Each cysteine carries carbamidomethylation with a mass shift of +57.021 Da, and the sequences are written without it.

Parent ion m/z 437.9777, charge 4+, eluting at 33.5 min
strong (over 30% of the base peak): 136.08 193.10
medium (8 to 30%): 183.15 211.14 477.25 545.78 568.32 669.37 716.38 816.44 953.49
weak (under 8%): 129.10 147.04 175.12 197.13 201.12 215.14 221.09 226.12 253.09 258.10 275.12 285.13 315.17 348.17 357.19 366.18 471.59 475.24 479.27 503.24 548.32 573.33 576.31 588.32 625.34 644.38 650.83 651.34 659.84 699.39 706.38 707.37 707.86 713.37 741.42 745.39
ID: GYPLLDHHFTPRPGAA (confident, 99%)
Elemental formula: C81H117N23O21 | Monoisotopic mass: 1747.8794 Da | Mass error: +1.3 ppm | Matched intensity: 89% | Bond coverage: 9 of 15 | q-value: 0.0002 | Protein match: Soluble lytic murein transglycosylase SdpA (sdpA, A0A0H3C7P1) | Protein positions: 512-527 | Measured neutral mass: 1747.882 Da | Specificity: one end was not made by the enzyme | Residues whose order the peaks leave open: G1-Y2, L5-D6, P11-R12, P13-A16
Annotated peaks:
- 136.08: Y immonium
- 183.15: internal PL-CO
- 193.10: a2
- 211.14: internal PL
- 221.09: b2
- 226.12: internal PGA
- 253.09: internal DH
- 275.12: internal HH
- 285.13: internal HF
- 315.17: y4
- 366.18: internal LDH
- 477.25: y9 2+
- 479.27: internal PRPGA
- 503.24: internal LDHH
- 545.78: y10 2+
- 568.32: y6
- 576.31: internal PLLDH
- 650.83: y12-H2O 2+
- 659.84: y12 2+
- 669.37: y7
- 707.37: y13-H2O 2+
- 707.86: y13-NH3 2+
- 713.37: internal PLLDHH
- 716.38: y13 2+
- 816.44: y8
- 953.49: y9

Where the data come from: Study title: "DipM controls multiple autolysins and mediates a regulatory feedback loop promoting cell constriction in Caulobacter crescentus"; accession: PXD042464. Species sampled: Caulobacter vibrioides. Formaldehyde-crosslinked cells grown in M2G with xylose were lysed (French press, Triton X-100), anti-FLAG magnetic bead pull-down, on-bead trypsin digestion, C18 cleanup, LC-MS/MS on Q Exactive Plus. Recorded for this sample: strain: NA1000 derivative; material: cells; extract: anti-FLAG co-immunoprecipitation after formaldehyde crosslinking. Protease for the digest: trypsin. Note that the data were acquired on Q Exactive Plus with HCD fragmentation.